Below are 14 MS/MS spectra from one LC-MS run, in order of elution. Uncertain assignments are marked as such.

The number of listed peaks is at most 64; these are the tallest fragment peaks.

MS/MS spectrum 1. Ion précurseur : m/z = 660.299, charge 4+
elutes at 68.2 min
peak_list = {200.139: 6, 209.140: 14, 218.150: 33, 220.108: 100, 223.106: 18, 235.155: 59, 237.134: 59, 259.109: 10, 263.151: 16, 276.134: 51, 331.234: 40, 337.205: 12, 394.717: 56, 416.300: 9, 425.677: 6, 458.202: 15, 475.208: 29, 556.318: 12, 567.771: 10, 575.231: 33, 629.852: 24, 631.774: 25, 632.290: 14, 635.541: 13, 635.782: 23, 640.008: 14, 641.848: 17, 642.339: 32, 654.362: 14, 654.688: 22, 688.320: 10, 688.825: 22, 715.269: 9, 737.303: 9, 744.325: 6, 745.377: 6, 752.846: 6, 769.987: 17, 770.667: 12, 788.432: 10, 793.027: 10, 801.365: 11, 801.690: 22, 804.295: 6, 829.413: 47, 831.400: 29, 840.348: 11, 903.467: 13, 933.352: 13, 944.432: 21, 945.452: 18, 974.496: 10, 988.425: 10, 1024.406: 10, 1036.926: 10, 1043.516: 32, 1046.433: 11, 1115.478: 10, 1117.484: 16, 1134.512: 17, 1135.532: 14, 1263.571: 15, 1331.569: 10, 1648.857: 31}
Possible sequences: {"(+26.02)-VHKEC(+57.02)C(+57.02)HGDLLEC(+57.02)ADDRADLAK": "possible, 50%", "something else": "possible, 50%"}
Annotation:
200.139,y2-18
218.150,y2
235.155,a2
263.151,b2
331.234,y3
337.205,y6^2
394.717,y7^2
458.202,internal ADDR
567.771,y10^2
575.231,b9^2
631.774,b10^2
632.290,y11^2
688.320,b11^2
688.825,y12^2
744.325,b12-17^2
745.377,y13^2
752.846,b12^2
769.987,b19^3
788.432,y7
831.400,y15^2
840.348,b6
903.467,y8
974.496,y9
1115.478,y19-18^2
1117.484,y10-17
1134.512,y10
1263.571,y11

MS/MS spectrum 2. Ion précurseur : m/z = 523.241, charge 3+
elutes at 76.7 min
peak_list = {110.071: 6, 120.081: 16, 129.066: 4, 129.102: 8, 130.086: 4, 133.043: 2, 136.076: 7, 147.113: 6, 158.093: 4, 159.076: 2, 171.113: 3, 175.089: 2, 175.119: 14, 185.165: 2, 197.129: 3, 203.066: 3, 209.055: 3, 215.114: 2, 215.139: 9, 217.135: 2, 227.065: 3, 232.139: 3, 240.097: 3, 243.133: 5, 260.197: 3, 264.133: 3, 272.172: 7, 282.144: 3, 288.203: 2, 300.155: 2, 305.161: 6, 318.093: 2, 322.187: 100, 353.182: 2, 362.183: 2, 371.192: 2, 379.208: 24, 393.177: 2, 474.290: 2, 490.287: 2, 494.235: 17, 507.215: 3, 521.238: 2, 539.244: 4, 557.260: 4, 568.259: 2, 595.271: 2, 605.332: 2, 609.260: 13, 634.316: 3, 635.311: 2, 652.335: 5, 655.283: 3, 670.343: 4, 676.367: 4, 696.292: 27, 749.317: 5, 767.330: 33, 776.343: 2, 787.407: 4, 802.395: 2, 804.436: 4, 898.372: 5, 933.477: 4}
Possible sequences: {"(+42.01)-EKEQLMASDDFGR": "likely, 80%", "EK(+42.01)EQLMASDDFGR": "unlikely, 10%"}
Taxon: Mus musculus
Annotation for the leading candidate:
120.081,imm(F)
158.093,y1-17
159.076,internal AS
175.119,y1
203.066,internal SD
215.114,y2-17
232.139,y2
282.144,b2-18
300.155,b2
318.093,internal SDD
353.182,internal EQL-18
362.183,y3-17
371.192,internal EQL
379.208,y3
494.235,y4
539.244,b4-18
557.260,b4
609.260,y5
652.335,b5-18
670.343,b5
696.292,y6
749.317,y7-18
767.330,y7
898.372,y8

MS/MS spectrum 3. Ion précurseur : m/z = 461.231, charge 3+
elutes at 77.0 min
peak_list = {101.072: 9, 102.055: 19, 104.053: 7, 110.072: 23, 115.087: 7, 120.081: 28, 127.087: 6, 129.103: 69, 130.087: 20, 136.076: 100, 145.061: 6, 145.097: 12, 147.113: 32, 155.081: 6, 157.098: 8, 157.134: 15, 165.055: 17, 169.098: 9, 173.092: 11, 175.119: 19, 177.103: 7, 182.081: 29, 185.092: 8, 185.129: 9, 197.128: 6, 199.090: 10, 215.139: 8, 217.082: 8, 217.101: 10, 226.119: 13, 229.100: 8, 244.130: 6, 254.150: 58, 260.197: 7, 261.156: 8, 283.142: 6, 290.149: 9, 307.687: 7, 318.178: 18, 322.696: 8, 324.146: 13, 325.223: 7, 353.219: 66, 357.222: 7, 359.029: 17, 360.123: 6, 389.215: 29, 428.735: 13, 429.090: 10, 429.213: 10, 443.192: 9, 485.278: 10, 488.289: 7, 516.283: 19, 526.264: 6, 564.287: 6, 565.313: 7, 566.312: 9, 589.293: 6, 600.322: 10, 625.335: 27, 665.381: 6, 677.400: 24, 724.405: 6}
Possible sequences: {"(+26.02)-INVYYNEAAGNK": "probable, 90%"}
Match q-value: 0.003; Taxon: Mus musculus
Annotation:
102.055,imm(E)
129.103,y1-18
130.087,y1-17
136.076,imm(Y)
147.113,y1
244.130,y2-17
254.150,b2
261.156,y2
318.178,y3
325.223,a3
353.219,b3
389.215,y4
488.289,a4
516.283,b4
589.293,y6

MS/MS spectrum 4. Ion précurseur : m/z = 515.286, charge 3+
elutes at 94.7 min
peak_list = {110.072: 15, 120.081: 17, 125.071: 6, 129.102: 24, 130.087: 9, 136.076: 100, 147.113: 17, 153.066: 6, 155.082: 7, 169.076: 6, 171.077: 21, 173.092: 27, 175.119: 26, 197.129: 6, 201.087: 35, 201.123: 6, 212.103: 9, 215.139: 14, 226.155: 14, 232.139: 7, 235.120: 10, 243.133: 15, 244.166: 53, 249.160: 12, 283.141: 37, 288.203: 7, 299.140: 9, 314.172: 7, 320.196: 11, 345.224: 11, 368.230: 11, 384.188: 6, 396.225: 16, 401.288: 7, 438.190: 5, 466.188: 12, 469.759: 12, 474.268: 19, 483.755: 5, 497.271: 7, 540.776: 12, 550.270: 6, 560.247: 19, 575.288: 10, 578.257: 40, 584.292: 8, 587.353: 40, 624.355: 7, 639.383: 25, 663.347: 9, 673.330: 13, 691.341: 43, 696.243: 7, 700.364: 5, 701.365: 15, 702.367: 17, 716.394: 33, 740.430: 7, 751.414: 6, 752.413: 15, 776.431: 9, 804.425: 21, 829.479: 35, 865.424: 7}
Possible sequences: {"Q(+0.98)RYEILTPNAIPK": "probable, 90%"}
Formula: C70H114N18O21
Annotation:
129.102,y1-18
130.087,y1-17
136.076,imm(Y)
147.113,y1
226.155,y2-18
244.166,y2
283.141,internal PNA
320.196,y6^2
384.188,internal TPNA
396.225,internal PNAI
550.270,b9-17^2
560.247,b4-18
578.257,b4
639.383,y6
663.347,a5
673.330,b5-18
691.341,b5
740.430,y7
776.431,a6
804.425,b6

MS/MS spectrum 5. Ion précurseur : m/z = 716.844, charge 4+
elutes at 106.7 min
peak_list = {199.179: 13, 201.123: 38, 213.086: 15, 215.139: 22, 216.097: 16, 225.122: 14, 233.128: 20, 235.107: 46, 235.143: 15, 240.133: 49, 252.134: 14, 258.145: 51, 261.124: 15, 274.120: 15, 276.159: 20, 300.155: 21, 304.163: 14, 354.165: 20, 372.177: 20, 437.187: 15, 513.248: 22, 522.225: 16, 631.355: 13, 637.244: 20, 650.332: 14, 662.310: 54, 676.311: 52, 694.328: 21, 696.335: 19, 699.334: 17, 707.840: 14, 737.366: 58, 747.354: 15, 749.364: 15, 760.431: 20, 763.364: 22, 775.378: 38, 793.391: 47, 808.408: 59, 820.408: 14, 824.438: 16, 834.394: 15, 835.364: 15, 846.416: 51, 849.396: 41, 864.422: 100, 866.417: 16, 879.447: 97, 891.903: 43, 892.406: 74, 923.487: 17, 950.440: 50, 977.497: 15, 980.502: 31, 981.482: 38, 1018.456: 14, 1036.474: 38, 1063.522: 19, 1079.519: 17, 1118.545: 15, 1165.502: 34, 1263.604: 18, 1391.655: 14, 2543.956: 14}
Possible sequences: {"EKLC(+57.02)YVALDFEQEM(+15.99)VTAAASSSLER selected as M+1": "probable, 90%"}
Formula: C122H195N31O44S2; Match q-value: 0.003; Taxon: Mus musculus
Annotation:
240.133,b2-18
258.145,b2
300.155,internal ALD
304.163,y2
437.187,internal LC(+57.02)Y
513.248,b4-18
676.311,b5-18
694.328,b5
749.364,y7
775.378,b6-18
793.391,b6
820.408,y8
846.416,b7-18
864.422,b7
977.497,b8

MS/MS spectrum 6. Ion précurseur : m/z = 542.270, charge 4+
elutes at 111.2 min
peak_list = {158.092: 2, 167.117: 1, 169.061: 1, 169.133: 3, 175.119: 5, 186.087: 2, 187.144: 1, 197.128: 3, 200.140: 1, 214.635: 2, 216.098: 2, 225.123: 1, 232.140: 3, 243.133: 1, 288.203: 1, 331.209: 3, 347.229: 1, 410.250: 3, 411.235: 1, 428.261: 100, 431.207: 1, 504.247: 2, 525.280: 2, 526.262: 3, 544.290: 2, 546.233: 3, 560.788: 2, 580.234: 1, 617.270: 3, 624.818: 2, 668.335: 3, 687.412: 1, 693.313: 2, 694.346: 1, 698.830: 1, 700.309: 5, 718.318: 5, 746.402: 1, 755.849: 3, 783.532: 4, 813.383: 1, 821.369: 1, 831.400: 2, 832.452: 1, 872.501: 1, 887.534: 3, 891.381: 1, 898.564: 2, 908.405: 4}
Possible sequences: unidentified

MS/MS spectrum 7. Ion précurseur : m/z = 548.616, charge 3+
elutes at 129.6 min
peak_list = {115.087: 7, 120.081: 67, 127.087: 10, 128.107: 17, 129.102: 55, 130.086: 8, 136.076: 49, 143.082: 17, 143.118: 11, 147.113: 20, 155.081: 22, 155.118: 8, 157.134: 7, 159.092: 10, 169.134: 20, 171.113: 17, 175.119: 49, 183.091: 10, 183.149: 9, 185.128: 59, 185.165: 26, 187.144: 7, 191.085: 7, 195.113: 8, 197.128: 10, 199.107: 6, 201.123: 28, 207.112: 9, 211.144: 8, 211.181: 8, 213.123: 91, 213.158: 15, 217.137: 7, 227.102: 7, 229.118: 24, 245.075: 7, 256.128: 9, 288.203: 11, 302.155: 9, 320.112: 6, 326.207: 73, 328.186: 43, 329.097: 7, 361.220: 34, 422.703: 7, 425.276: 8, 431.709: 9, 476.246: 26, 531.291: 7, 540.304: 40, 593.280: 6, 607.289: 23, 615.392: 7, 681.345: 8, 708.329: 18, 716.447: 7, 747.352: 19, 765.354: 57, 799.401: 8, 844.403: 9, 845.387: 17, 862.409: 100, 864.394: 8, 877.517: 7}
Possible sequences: {"(+27.99)-AILVDLEPGTMDSVR": "probable, 90%"}
Formula: C70H118N18O25S; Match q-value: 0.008
Annotation:
127.087,internal PG-28
155.081,internal PG
175.119,y1
185.128,a2
185.165,internal LV-28
195.113,b2-18
199.107,internal EP-28
201.123,internal DL-28
213.123,b2
213.158,internal LV
227.102,internal EP
229.118,internal DL
256.128,internal PGT
326.207,b3
328.186,internal LVD
361.220,y3
422.703,y8-18^2
425.276,b4
431.709,y8^2
476.246,y4
540.304,b5
607.289,y5
708.329,y6
747.352,y7-18
765.354,y7
844.403,y8-18
845.387,y8-17
862.409,y8

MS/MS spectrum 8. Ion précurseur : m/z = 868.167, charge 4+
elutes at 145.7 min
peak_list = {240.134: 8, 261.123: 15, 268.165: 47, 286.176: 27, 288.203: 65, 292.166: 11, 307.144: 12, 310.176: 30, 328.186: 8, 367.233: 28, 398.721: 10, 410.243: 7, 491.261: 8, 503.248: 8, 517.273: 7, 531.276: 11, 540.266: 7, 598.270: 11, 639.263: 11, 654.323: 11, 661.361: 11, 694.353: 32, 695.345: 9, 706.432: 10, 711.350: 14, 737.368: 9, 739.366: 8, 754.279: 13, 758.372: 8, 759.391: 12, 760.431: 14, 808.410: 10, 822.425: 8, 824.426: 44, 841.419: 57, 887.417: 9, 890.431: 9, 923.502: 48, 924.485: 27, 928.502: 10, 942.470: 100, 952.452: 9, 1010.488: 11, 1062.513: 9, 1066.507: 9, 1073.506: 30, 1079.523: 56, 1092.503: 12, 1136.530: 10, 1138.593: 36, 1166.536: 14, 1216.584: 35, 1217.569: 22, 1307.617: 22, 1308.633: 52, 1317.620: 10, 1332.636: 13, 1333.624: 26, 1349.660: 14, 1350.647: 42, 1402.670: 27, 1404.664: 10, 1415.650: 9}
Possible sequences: {"YPIE(+14.02)HGVVTNWDDMEKIWYHTFYNELR": "unlikely, 30%", "something else": "likely, 70%"}
Annotation:
261.123,b2
288.203,y2
491.261,internal PIE(+14.02)H
517.273,b4
540.266,y8^2
654.323,b5
694.353,y5
711.350,b6
841.419,y6
887.417,y20^3
942.470,y7
1062.513,y8-17
1079.523,y8

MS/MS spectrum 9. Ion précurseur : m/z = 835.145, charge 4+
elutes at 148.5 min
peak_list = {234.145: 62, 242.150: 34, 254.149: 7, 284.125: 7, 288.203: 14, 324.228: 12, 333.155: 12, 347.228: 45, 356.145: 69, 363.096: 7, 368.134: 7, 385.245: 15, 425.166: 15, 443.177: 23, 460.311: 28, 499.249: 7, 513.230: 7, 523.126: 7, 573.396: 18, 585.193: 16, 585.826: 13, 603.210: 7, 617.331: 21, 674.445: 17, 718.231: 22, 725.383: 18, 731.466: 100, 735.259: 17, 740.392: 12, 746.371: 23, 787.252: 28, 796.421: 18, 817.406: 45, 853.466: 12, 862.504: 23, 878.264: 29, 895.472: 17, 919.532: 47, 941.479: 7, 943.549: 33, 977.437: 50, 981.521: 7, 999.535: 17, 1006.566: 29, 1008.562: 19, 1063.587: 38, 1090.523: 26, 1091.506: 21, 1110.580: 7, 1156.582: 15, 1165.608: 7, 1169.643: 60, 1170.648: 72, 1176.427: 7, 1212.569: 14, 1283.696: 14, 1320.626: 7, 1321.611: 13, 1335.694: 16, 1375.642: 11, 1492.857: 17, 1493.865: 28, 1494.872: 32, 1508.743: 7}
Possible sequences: {"(+26.02)-EAESC(+57.02)DC(+57.02)LQGFQLTHSLGGGTGSGMGTLLISK": "probable, 90%"}
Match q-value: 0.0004
Annotation:
234.145,y2
242.150,internal LQ
333.155,internal QGF
347.228,y3
356.145,b3
363.096,internal SC(+57.02)D
385.245,internal GTLL
425.166,b4-18
443.177,b4
460.311,y4
523.126,internal SC(+57.02)DC(+57.02)
573.396,y5
585.193,b5-18
603.210,b5
674.445,y6
718.231,b6
731.466,y7
740.392,y23^3
862.504,y8
878.264,b7
919.532,y9
1006.566,y10
1063.587,y11
1176.427,b10
1335.694,y15

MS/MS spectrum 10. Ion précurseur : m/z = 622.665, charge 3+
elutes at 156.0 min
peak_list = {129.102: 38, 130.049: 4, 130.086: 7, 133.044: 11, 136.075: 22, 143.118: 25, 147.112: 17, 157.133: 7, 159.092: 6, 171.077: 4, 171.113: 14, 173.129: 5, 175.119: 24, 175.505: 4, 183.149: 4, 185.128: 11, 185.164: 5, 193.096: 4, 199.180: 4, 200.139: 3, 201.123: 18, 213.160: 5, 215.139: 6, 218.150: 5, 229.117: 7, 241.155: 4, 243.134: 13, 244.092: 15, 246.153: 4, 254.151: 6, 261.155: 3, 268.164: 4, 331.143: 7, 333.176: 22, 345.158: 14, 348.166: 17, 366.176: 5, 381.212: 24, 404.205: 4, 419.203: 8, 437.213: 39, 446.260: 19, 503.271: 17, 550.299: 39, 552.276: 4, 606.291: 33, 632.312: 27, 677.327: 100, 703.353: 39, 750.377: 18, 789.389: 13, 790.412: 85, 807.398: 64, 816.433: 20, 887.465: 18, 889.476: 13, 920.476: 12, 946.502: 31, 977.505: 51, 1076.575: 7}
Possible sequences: {"(+42.01)-VSHALAEGLGVIAC(+57.02)IGEK": "probable, 90%"}
Formula: C81H136N22O26S; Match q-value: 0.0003; Taxon: Mus musculus
Annotation:
129.102,y1-18
130.086,y1-17
133.044,imm(C(cam))
143.118,internal GL-28
147.112,y1
157.133,internal AL-28
171.113,internal GL
185.128,internal AL
185.164,internal VI-28
201.123,a2
213.160,internal VI
229.117,b2
331.143,internal C(+57.02)IG
333.176,y3
345.158,internal IAC(+57.02)
348.166,b3-18
366.176,b3
404.205,b8^2
419.203,b4-18
437.213,b4
446.260,y4
550.299,b5
606.291,y5
677.327,y6
750.377,b7
789.389,b8-18
790.412,y7
807.398,b8
889.476,y8
920.476,b9
946.502,y9
977.505,b10
1076.575,b11

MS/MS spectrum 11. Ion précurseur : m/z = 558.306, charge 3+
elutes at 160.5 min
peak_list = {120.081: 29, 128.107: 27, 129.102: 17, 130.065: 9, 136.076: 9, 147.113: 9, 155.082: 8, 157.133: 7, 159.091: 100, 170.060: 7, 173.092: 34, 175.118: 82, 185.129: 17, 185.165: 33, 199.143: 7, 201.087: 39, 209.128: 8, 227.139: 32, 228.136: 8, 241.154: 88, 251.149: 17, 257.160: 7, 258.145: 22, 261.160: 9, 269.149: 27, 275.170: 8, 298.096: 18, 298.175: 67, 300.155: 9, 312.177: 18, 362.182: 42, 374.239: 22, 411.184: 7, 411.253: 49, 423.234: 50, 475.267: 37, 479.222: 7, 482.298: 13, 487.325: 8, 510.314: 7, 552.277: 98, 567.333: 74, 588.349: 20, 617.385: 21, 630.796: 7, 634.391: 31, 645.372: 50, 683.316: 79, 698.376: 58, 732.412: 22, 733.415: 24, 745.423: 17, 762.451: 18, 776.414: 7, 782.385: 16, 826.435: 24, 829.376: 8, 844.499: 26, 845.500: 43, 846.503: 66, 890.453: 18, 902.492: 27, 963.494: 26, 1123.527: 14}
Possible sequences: {"(+42.01)-LAALADQWQFLVQK": "probable, 85%", "something else": "unlikely, 15%"}
Formula: C79H121N19O21; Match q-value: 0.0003; Taxon: Mus musculus
Annotation:
120.081,imm(F)
128.107,a1
129.102,y1-18
147.113,y1
159.091,imm(W)
199.143,a2
209.128,b2-18
227.139,b2
257.160,y2-18
258.145,y2-17
275.170,y2
298.175,b3
300.155,internal LAD
374.239,y3
482.298,b5
487.325,y4
634.391,y5
745.423,y6-17
762.451,y6

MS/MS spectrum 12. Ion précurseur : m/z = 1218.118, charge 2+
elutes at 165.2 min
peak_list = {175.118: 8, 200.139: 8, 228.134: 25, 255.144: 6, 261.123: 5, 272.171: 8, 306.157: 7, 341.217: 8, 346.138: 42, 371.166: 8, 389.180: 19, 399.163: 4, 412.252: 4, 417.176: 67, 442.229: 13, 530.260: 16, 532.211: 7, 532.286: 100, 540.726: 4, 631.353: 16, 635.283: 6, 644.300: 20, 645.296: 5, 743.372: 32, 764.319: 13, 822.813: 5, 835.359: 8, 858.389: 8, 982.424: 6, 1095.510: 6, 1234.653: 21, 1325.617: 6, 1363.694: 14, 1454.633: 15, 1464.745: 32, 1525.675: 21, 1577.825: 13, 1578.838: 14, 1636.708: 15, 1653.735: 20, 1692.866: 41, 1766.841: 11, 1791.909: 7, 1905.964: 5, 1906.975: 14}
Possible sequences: {"(+26.02)-FDGALNVDLTEFQTNLVPYPR": "probable, 90%"}
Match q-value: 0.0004
Annotation:
175.118,y1
200.139,internal LN-28
228.134,internal LN
255.144,y2-17
261.123,a2
272.171,y2
346.138,b3
389.180,a4
399.163,b4-18
417.176,b4
442.229,internal LNVD
530.260,b5
532.286,y4
631.353,y5
644.300,b6
743.372,b7
858.389,b8
1234.653,y10
1363.694,y11
1464.745,y12
1577.825,y13
1578.838,y13 13C
1692.866,y14
1791.909,y15
1905.964,y16

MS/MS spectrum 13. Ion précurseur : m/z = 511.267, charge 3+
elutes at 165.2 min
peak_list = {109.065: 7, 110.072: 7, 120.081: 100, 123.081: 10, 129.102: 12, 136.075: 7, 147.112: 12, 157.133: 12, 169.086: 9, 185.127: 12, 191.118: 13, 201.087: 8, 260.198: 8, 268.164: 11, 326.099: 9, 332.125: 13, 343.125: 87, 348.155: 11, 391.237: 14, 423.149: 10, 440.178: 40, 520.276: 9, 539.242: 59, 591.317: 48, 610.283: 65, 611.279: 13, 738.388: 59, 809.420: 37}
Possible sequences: {"(+26.02)-SNDPVALAFAEMLK": "probable, 90%"}
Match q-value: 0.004; Taxon: Mus musculus
Annotation:
120.081,imm(F)
129.102,y1-18
147.112,y1
157.133,internal AL-28
185.127,internal AL
201.087,internal AE
260.198,y2
268.164,internal PVA
326.099,b3-17
332.125,internal AEM
343.125,b3
348.155,internal FAE
391.237,y3
423.149,b4-17
440.178,b4
520.276,y4
539.242,b5
591.317,y5
610.283,b6
738.388,y6
809.420,y7

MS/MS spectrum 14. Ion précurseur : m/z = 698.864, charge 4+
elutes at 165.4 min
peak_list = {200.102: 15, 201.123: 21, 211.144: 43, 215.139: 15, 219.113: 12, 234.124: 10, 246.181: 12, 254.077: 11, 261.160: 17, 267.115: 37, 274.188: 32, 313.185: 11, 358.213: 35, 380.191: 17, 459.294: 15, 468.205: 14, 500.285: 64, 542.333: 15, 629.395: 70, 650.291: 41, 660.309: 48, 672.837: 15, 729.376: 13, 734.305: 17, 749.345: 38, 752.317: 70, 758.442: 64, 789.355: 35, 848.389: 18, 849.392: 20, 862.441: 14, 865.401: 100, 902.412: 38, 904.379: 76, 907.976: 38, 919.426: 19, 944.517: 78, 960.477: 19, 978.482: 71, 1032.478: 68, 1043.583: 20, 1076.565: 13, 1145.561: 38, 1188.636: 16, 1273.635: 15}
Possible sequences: {"(+42.01)-DNTIEHLLPLFLAQLKDEC(+57.02)PEVR": "unlikely, 30%", "something else": "likely, 70%"}
Annotation:
200.102,internal AQ
211.144,internal LP
215.139,internal TI
254.077,b2-18
261.160,internal LF
274.188,y2
313.185,internal LAQ
358.213,internal PLF
380.191,internal IEH
468.205,b4-18
500.285,y4
542.333,internal PLFLA
660.309,y5
672.837,y11^2
729.376,y12^2
734.305,b6-18
752.317,b6
789.355,y6
848.389,b7-17
865.401,b7
904.379,y7
907.976,y15^2
960.477,b8-18
978.482,b8
1032.478,y8
1145.561,y9
1188.636,b10
1273.635,y10

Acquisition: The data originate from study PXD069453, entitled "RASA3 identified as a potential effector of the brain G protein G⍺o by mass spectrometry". Species: Mus musculus. Conditions of this sample: material: whole brain lysate immunoprecipitate; treatment: anti-Gαo IP, GDP; dose: 100 µM nucleotide; extract: gel plug in-gel tryptic digest. enzyme=trypsin. Instrument = Q Exactive Plus.